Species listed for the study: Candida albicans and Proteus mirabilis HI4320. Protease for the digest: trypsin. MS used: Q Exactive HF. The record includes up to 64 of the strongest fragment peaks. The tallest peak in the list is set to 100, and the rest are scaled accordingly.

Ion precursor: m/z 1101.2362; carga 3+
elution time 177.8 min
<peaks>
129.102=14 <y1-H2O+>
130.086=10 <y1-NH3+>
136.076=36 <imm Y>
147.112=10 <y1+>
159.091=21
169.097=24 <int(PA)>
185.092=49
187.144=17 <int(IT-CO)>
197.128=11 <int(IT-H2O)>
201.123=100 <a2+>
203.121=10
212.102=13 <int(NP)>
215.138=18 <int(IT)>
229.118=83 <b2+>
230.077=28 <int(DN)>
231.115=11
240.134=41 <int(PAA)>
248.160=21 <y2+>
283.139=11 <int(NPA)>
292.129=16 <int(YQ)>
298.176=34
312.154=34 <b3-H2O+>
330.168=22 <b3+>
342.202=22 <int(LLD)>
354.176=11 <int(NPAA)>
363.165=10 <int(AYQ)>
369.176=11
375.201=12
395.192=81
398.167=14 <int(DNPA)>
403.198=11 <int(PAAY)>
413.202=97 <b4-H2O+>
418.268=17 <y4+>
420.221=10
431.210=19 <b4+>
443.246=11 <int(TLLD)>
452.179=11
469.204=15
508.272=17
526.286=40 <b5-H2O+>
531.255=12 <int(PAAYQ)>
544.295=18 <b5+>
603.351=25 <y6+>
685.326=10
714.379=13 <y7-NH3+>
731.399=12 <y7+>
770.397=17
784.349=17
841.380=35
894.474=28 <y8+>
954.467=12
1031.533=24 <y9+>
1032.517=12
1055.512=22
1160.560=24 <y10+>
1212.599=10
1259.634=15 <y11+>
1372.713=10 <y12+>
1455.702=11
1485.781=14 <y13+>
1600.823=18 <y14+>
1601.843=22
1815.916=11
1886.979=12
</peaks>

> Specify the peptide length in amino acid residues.
The peptide is 30 residues long.

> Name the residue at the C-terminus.
Lysine (K)

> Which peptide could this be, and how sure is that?
DITTLLDNPAAYQATIDLLVEHYQGQGITK [confident]

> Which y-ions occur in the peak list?
y1, y2, y4, y6, y7, y8, y9, y10, y11, y12, y13 and y14.

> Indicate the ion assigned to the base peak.
m/z 201.123 represents a2+, namely the first 2 residues (DI), charge 1+, minus CO.

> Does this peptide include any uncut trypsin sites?
Zero.

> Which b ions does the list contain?
b2, b3, b4 and b5.